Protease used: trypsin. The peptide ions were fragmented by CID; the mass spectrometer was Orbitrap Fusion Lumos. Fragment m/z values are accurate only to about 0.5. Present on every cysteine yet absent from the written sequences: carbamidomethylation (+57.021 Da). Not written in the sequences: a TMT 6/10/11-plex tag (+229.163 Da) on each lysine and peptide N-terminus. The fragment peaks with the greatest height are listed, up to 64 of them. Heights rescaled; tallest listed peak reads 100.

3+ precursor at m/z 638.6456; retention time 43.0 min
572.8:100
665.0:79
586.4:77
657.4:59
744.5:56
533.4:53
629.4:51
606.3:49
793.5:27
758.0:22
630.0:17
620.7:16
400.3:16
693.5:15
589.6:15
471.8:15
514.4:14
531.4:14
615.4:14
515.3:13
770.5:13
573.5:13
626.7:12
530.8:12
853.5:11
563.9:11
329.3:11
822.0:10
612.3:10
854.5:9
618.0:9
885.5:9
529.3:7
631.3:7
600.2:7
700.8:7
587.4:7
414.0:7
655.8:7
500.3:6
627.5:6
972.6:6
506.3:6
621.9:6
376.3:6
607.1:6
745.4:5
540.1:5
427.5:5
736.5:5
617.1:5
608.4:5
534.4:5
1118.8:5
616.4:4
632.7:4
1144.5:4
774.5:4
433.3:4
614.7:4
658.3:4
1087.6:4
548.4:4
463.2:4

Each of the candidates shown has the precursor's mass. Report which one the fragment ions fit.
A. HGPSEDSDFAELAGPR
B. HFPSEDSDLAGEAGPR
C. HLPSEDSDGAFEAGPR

Best fit: B
How many b and y ions does each candidate match? 11 for A, 24 for B and 8 for C.

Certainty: 99%
Assigned peaks:
329.3 y(3)
400.3 y(4)
529.3 y(5)
586.4 y(6)
657.4 y(7)
770.5 y(8)
885.5 y(9)
972.6 y(10)
1087.6 y(11)
700.8 y(14)++
774.5 y(15)++
514.4 b(2)
471.8 b(6)++
1144.5 b(8)
572.8 b(8)++
629.4 b(9)++
665.0 b(10)++
693.5 b(11)++
758.0 b(12)++
793.5 b(13)++
822.0 b(14)++
563.9 b(8)-H2O++
587.4 y(6) isotope
658.3 y(7) isotope